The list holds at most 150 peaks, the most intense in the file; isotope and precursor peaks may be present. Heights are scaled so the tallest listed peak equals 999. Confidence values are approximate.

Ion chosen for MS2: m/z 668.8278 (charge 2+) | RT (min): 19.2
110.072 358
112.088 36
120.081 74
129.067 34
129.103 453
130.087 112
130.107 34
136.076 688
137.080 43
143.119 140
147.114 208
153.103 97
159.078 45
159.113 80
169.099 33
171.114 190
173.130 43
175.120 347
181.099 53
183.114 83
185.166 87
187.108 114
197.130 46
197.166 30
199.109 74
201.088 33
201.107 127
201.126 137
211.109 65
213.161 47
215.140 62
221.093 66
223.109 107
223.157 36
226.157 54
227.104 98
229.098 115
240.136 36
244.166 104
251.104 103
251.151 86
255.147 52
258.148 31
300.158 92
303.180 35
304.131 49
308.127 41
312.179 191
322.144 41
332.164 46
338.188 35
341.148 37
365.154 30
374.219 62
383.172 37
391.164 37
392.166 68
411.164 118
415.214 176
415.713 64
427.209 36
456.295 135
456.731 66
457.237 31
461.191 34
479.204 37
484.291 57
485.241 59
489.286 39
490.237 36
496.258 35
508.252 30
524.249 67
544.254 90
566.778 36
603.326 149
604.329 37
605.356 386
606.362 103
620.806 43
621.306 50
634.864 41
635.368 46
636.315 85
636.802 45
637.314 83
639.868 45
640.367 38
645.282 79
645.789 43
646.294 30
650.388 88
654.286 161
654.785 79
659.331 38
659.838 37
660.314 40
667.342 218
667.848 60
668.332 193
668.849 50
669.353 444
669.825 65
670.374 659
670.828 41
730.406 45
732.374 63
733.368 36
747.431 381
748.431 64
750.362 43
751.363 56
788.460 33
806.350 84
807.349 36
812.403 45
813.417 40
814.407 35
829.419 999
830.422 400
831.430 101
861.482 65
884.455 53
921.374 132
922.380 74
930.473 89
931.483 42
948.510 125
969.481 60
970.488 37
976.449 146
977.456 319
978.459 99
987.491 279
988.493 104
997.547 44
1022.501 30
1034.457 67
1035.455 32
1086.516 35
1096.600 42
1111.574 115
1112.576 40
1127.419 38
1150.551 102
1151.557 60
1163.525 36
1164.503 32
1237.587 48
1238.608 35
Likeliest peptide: VSYGTPENATAAR, probability 0.99
Elemental formula: C56H89N17O21; Error: -0.6 ppm; Explained intensity: 31%; Bonds covered: 9 of 12; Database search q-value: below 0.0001; Observed mass: 1335.641 Da; Residues whose order the peaks leave open: A9-A12
Identified fragments: 829.419 y8, 136.076 imm Y, 830.422 y8 isotope, 175.120 y1, 987.491 y10, 415.214 y8++, 603.326 y6, 187.108 b2, 988.493 y10 isotope, 1150.551 y11, 831.430 y8 2nd isotope, 930.473 y9, 159.113 a2, 456.731 y9-H2O++, 415.713 y8++ isotope, 732.374 y7, 969.481 y10-H2O, 1151.557 y11 isotope, 485.241 y10-H2O++, 304.131 internal-YGT-H2O, 1237.587 y12, 332.164 b3-H2O, 812.403 y8-NH3, 137.080 imm Y isotope, 931.483 y9 isotope, 308.127 internal-SYG, 322.144 internal-YGT, 660.314 precursor-NH3++, 489.286 y5, 341.148 internal-PEN, 970.488 y10-H2O isotope, 604.329 y6 isotope, 490.237 b5-H2O, 566.778 y11-H2O++, 112.088 imm R-NH3, 169.099 b2-H2O, 457.237 y9-H2O++ isotope, 508.252 b5

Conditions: Proteins were cut into peptides with trypsin. The fragmentation method was HCD.